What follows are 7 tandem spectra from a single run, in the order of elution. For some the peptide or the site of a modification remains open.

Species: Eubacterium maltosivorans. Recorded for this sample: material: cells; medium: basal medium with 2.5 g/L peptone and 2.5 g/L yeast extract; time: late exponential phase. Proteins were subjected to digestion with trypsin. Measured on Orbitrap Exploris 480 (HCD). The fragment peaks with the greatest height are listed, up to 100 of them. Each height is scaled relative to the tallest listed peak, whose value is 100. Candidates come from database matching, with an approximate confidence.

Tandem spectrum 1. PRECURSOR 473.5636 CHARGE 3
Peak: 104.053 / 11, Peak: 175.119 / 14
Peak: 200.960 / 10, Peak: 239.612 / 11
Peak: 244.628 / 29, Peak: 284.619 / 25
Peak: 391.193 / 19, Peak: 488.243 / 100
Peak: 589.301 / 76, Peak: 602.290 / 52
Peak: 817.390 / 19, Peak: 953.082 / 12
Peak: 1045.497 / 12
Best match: KMSLEPMNPSER
Posterior probability: 0.90
Other contenders: -
Modifications: none | Error: -0.3 ppm | Backbone bonds with an ion: 5 of 11 | Taxon: Eubacterium maltosivorans
Peak identities:
175.12,y1
391.19,y3
488.24,y4
244.63,y4²⁺
602.29,y5
589.30,b5
817.39,b7
104.05,imm M

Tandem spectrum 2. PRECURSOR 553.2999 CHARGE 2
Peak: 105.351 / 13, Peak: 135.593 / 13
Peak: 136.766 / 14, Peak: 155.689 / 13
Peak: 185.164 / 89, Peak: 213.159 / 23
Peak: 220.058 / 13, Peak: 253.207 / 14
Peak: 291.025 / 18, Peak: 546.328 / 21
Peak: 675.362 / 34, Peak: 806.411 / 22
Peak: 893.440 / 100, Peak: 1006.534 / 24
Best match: VLSMEAGATVK
Posterior probability: 0.99
Other contenders: -
Modifications: none | Error: +0.3 ppm | Backbone bonds with an ion: 5 of 10 | Taxon: Eubacterium maltosivorans
Peak identities:
546.33,y6
675.36,y7
806.41,y8
893.44,y9
1006.53,y10
213.16,b2
185.16,a2

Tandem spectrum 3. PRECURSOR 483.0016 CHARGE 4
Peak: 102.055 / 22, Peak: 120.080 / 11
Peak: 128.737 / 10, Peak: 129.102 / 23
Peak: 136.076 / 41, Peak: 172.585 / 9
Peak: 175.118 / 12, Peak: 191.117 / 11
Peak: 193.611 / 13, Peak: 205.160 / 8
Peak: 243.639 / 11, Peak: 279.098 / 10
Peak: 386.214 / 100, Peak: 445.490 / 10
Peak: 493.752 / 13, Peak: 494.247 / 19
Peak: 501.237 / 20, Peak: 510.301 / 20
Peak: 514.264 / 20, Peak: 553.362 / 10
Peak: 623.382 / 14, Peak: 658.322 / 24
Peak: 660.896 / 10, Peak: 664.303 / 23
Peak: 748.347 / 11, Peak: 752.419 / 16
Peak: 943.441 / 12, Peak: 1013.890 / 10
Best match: NKDGVPGKVAGIEYDPNR
Posterior probability: 0.90
Other contenders: -
Modifications: none | Error: +1.1 ppm | Backbone bonds with an ion: 5 of 17 | Taxon: Eubacterium maltosivorans
Peak identities:
175.12,y1
386.21,y3
193.61,y3²⁺
501.24,y4
664.30,y5
514.26,b5
279.10,int YD
510.30,int PGKVAG
102.06,imm E
136.08,imm Y

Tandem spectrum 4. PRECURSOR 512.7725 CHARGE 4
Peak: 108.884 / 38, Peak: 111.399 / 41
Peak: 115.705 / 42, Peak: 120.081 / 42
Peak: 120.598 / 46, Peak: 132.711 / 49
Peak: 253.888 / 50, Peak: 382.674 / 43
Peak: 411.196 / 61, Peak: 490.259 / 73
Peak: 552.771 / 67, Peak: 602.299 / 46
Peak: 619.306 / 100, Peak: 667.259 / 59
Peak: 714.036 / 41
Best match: NKTKNEEYPVLIEVSER
Posterior probability: 0.90
Other contenders: -
Modifications: none | Error: +1.1 ppm | Backbone bonds with an ion: 4 of 16 | Taxon: Eubacterium maltosivorans
Peak identities:
490.26,y4
619.31,y5
552.77,b9²⁺
602.30,b10²⁺

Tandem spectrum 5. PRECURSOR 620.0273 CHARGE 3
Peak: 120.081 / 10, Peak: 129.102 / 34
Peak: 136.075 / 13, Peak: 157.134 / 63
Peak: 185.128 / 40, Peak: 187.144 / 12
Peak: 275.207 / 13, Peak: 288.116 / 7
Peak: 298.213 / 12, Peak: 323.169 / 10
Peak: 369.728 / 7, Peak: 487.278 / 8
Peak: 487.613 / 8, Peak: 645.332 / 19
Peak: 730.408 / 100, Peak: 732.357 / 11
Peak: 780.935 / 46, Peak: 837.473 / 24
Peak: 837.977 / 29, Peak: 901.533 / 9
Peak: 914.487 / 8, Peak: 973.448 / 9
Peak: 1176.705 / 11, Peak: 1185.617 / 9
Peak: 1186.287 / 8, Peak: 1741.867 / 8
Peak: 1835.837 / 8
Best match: ALITPADFKDDAIIVKK
Posterior probability: 0.90
Other contenders: -
Modifications: none | Error: -0.6 ppm | Backbone bonds with an ion: 6 of 16 | Taxon: Eubacterium maltosivorans
Peak identities:
275.21,y2
901.53,y8
1176.71,y10
730.41,y13²⁺
780.94,y14²⁺
837.47,y15²⁺
185.13,b2
298.21,b3
129.10,y1-H2O
157.13,a2
120.08,imm F
837.98,y15²⁺+i

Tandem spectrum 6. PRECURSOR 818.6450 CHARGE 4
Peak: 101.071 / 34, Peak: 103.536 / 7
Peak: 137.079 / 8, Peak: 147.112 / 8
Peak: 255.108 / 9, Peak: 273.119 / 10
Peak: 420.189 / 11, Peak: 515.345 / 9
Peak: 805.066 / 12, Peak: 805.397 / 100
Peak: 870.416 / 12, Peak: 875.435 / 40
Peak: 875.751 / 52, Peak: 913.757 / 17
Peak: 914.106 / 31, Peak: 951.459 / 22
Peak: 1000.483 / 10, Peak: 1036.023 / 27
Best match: GSQFLDPDGHFPNHIPNPEDQDAIDAIRR
Posterior probability: 0.90
Other contenders: -
Modifications: none | Error: +2.0 ppm | Backbone bonds with an ion: 7 of 28 | Taxon: Eubacterium maltosivorans
Peak identities:
515.35,y4
805.40,y14²⁺
1036.02,y18²⁺
875.44,y23³⁺
913.76,y24³⁺
951.46,y25³⁺
1000.48,y26³⁺
273.12,b3
420.19,b4
255.11,b3-H2O
101.07,imm Q

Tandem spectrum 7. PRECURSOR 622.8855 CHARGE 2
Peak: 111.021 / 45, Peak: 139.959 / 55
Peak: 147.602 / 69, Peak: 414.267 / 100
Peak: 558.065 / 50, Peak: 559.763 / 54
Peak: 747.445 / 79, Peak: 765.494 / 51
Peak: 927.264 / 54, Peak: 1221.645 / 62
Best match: LSALLFSVPAVK
Posterior probability: 0.60
Other contenders: something unlisted [0.40]
Peak identities:
414.27,y4
747.45,y7